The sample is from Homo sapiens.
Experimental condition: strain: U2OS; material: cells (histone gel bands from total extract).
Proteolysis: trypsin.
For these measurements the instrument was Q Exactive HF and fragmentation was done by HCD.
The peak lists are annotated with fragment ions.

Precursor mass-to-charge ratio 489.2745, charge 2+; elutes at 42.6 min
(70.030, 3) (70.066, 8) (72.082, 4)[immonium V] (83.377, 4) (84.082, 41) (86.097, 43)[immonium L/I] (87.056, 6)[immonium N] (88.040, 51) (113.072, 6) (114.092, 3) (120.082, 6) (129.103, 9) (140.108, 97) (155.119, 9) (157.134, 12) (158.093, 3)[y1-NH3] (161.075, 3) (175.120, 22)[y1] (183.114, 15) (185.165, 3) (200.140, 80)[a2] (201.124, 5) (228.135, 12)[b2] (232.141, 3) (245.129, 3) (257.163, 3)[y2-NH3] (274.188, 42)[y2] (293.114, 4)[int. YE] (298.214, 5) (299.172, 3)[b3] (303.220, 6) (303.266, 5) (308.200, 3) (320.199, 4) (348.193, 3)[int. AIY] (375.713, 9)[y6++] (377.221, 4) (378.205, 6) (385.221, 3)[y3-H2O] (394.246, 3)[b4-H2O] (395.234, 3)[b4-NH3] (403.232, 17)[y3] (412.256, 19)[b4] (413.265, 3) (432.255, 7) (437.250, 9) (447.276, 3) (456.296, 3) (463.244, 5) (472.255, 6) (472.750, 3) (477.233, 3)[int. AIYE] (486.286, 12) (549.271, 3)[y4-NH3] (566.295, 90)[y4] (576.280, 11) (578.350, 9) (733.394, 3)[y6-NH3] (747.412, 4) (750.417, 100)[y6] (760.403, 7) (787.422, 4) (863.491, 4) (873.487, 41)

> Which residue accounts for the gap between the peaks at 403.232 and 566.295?
They sit 163.063 apart, and that matches tyrosine (Y) (residue mass 163.063).

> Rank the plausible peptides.
INAIYEVR (0.95)

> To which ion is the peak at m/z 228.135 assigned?
m/z 228.135 represents b2, namely the first 2 residues (IN), charge 1+.